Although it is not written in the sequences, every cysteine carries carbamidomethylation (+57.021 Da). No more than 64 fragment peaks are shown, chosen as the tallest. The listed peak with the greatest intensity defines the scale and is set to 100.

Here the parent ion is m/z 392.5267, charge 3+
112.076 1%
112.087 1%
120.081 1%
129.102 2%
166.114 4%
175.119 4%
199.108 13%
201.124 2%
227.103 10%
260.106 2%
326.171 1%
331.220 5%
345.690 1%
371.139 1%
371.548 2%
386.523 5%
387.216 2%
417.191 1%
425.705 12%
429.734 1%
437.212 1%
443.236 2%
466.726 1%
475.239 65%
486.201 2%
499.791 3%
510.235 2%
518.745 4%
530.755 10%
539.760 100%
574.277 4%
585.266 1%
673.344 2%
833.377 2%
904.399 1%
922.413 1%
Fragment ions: [(112.087, "immonium R-NH3"), (166.114, "y2^2"), (175.119, "y1"), (199.108, "a2"), (227.103, "b2"), (260.106, "int VC"), (326.171, "b3"), (331.220, "y2"), (345.690, "y5^2"), (386.523, "p-H2O^3"), (417.191, "y6-NH3^2"), (425.705, "y6^2"), (443.236, "y3-NH3"), (466.726, "y7-NH3^2"), (475.239, "y7^2"), (486.201, "b4"), (530.755, "y8-H2O^2"), (539.760, "y8^2"), (574.277, "y4-NH3"), (585.266, "b5"), (673.344, "y5-NH3"), (833.377, "y6-NH3")]
Putative peptide: PEVCVMERR (99%)
Mods: only the fixed ones
Share of listed intensity explained: 91%
Precursor neutral mass: 1174.558 Da

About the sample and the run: The sample: run type: standard. Fragmentation by HCD. Sample: chemically synthesised peptides.